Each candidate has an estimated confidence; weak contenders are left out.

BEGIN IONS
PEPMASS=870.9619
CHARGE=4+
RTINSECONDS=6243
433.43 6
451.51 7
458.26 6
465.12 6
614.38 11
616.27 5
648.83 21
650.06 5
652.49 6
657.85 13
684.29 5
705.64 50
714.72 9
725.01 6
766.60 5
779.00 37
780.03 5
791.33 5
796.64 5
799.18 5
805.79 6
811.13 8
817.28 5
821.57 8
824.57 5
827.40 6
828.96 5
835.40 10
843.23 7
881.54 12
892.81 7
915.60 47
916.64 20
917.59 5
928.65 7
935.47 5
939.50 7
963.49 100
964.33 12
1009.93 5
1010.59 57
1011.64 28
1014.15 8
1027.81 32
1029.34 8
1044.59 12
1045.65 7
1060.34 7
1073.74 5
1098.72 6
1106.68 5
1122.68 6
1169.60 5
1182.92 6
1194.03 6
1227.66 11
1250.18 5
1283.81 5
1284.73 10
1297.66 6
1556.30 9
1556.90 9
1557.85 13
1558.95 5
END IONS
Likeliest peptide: [iTRAQ8plex]-AFLEYVAESLEPPSPFELLEPPATGGFLR 0.90
Mods: an iTRAQ 8-plex tag on the N-terminus
Error: +0.4 ppm
Explained intensity: 42%
Cleavages seen: 8 of 28
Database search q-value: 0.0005
Protein match: Microtubule-associated protein 1S (Map1s, P0C5W1)
Residues: 202-230
Measured neutral mass: 3479.818 Da
Order not fixed by the main ion series: A1-Y5, V6-A7, P12-L19, P21-R29
Fragment matches: y9 at 915.60, y10 at 1044.59, y18 2+ at 963.49, y19 2+ at 1027.81, b5 at 928.65, b7 at 1098.72, b8 2+ at 614.38, b9 2+ at 657.85, b10 2+ at 714.72, b11 at 1556.90, b11 2+ at 779.00, b20 2+ at 1283.81, b8 or y23 2+ at 1227.66, y9 iso1 at 916.64, y10 iso1 at 1045.65

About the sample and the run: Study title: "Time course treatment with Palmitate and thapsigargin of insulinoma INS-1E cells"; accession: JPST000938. Biological source: Rattus rattus. Sample conditions: material: INS-1E insulinoma cells; strain: INS-1E. Peptides were generated by digestion with trypsin. MS instrument: LTQ Orbitrap Velos | fragmentation: CID. Low-resolution MS/MS; allow 0.5 m/z on fragment masses.